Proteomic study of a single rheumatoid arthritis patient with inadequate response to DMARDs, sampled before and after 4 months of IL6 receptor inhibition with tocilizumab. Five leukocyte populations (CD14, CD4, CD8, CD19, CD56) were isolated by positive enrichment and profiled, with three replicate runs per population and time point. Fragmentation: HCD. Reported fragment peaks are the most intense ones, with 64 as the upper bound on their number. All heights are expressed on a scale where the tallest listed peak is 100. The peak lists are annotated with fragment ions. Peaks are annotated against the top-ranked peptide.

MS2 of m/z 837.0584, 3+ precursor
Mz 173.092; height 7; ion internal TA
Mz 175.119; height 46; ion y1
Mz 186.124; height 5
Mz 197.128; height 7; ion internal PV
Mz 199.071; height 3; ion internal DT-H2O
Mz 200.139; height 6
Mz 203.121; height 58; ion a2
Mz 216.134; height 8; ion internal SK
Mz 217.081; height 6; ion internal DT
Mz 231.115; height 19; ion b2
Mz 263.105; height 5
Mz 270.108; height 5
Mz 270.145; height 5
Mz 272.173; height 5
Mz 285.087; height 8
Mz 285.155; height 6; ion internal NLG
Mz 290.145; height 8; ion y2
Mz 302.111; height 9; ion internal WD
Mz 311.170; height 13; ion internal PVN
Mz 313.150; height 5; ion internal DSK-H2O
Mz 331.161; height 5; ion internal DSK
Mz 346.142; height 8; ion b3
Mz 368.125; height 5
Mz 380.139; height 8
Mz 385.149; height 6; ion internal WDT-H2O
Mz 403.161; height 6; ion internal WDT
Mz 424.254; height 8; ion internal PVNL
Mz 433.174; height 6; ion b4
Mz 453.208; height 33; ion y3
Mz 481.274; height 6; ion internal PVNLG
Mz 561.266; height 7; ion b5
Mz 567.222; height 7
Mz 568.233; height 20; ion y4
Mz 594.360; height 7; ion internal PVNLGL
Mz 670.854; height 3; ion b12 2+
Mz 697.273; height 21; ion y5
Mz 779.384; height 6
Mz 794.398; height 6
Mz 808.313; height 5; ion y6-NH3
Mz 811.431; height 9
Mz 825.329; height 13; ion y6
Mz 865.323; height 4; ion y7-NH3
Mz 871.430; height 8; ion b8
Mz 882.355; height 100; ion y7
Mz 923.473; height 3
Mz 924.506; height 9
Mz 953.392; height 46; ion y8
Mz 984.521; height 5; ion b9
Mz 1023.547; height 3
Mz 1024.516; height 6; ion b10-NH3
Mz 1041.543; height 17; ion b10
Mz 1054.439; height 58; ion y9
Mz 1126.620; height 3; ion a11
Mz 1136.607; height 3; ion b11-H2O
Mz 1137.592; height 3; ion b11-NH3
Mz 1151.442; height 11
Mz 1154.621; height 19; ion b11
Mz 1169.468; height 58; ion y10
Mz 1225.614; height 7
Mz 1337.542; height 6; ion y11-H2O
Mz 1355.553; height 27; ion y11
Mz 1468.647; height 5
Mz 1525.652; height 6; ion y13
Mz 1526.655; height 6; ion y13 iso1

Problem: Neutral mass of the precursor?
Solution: Result 2508.153 Da; calc: (m/z − 1.00728) × 3.

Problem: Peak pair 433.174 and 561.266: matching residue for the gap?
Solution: The gap comes to 128.092. The residue that fits is lysine (K), residue mass 128.095.

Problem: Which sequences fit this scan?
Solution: {"MVDSKPVNLGLWDTAGQEDYDR": "99%"}

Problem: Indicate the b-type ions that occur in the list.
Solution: b2, b3, b4, b5, b8, b9, b10, b11 and b12.

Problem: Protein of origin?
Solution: Ras-related C3 botulinum toxin substrate 2 (RAC2, P15153), residues 45 to 66.

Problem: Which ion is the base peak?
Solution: The peak at m/z 882.355 is assigned to y7, which represents the last 7 residues (GQEDYDR), charge 1+.

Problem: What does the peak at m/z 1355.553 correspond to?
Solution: The signal at m/z 1355.553 is annotated y11: the last 11 residues (WDTAGQEDYDR), charge 1+.